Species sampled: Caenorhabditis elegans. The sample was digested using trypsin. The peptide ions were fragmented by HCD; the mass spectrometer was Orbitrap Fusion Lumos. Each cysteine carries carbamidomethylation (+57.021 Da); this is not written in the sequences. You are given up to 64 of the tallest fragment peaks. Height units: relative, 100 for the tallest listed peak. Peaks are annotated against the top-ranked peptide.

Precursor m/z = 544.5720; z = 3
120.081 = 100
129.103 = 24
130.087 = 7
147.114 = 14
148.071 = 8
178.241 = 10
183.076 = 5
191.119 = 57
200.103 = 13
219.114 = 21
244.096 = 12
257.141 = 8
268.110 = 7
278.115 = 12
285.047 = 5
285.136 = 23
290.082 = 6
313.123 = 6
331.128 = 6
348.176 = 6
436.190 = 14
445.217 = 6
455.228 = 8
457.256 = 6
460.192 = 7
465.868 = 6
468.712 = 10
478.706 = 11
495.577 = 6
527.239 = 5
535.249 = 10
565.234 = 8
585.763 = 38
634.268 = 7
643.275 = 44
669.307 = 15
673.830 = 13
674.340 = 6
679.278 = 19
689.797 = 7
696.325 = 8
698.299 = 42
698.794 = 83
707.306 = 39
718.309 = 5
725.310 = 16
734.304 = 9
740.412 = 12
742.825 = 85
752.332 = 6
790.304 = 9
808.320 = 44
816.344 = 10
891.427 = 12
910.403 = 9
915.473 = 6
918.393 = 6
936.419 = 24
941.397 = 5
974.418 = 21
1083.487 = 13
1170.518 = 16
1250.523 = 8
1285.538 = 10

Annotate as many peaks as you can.
y1 +K at 147.114, y3 +CE at 436.190, y4 +E at 565.234, y5 +N at 679.278, y6 +E at 808.320, y7 +K at 936.419, y7(2+) at 468.712, y8 +F at 1083.487, y9 +S at 1170.518, y9(2+) at 585.763, y10 +D at 1285.538, y10(2+) at 643.275, y11(2+) +Q at 707.306, y12(2+) +A at 742.825, b2 +FA at 219.114, y1-18 at 129.103, y1-17 at 130.087, y6-18 at 790.304, y10-18(2+) at 634.268, y11-18(2+) at 698.299, y11-17(2+) at 698.794, b12-18(2+) at 734.304, a2 at 191.119, AQ internal at 200.103, QD internal at 244.096, EC internal at 290.082, QDS internal at 331.128, immonium F at 120.081

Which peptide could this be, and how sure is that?
FAQDSFKENECEK (confidence 99%)

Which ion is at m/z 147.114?
m/z 147.114 is y1: the last residue (K), charge 1+.

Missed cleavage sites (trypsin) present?
1 missed: after K7.

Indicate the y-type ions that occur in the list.
y1, y3, y4, y5, y6, y7, y8, y9, y10, y11 and y12.